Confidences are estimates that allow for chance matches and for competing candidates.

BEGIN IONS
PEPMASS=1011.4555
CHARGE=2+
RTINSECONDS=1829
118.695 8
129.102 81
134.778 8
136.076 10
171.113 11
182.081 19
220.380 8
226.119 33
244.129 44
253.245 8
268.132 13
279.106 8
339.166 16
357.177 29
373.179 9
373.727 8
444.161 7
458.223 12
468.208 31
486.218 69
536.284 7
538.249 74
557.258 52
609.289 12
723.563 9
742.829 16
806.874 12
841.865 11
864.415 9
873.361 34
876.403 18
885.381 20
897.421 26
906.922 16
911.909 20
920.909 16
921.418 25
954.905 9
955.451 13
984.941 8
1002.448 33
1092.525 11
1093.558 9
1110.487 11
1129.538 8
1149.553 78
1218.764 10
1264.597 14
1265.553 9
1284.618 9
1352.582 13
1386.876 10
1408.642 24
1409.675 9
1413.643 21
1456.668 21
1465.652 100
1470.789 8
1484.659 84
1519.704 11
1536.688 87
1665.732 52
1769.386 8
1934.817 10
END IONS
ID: (+42.01)-ADKEAGGSDGPRETAPTSAY
Reliability: 99%
Mods: acetylation on the N-terminus
Elemental formula: C83H128N24O35
Calculated mass: 2020.8974 Da
Cleavages seen: 11 of 19
Organism: Homo sapiens
Residues the ladder does not order: A1-D2, G7-S8, P11-T14, P16-A19
What each peak is:
m/z 136.076: Y immonium
m/z 182.081: y1
m/z 244.129: internal-DK
m/z 339.166: b3-H2O
m/z 357.177: b3
m/z 458.223: a4
m/z 468.208: b4-H2O
m/z 486.218: b4
m/z 538.249: y5
m/z 557.258: b5
m/z 609.289: y6
m/z 742.829: b15 2+
m/z 873.361: b9
m/z 876.403: b18-H2O 2+
m/z 897.421: y18 2+
m/z 911.909: b19-H2O 2+
m/z 920.909: b19 2+
m/z 921.418: b19 2+ isotope
m/z 1002.448: p-H2O 2+
m/z 1092.525: y10
m/z 1149.553: y11
m/z 1264.597: y12
m/z 1408.642: y14
m/z 1413.643: b14
m/z 1456.668: a15
m/z 1465.652: y15
m/z 1484.659: b15
m/z 1536.688: y16
m/z 1665.732: y17

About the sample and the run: In terms of species, the sample is from Homo sapiens. Fragmentation by HCD.